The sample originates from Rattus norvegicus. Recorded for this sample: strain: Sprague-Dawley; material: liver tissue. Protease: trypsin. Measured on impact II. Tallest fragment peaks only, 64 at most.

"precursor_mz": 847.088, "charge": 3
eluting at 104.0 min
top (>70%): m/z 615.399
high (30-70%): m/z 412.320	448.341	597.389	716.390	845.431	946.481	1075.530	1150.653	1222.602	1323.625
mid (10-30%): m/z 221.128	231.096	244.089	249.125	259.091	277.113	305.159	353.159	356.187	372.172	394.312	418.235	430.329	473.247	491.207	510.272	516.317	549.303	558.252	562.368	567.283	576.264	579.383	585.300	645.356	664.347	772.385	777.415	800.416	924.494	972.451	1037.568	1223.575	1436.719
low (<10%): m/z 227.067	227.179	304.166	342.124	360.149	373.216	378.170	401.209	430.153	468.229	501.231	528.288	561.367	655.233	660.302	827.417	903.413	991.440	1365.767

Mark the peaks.
231.096: a2 | 259.091: b2 | 304.166: y2 | 372.172: b3 | 501.231: b4-H2O | 516.317: y4 | 558.252: b5-H2O | 576.264: b5 | 645.356: y5 | 716.390: y6 | 772.385: b7 | 827.417: y7-H2O | 845.431: y7 | 903.413: b8 | 946.481: y8 | 972.451: b9-H2O | 1075.530: y9 | 1222.602: y10 | 1323.625: y11 | 1436.719: y12

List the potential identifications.
EEIFGPVMSILTFETEAEVLER
Certainty: firm, 99%
Other contenders: none close

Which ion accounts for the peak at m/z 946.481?
The ion observed at m/z 946.481 is y8. It represents the last 8 residues (TEAEVLER), charge 1+.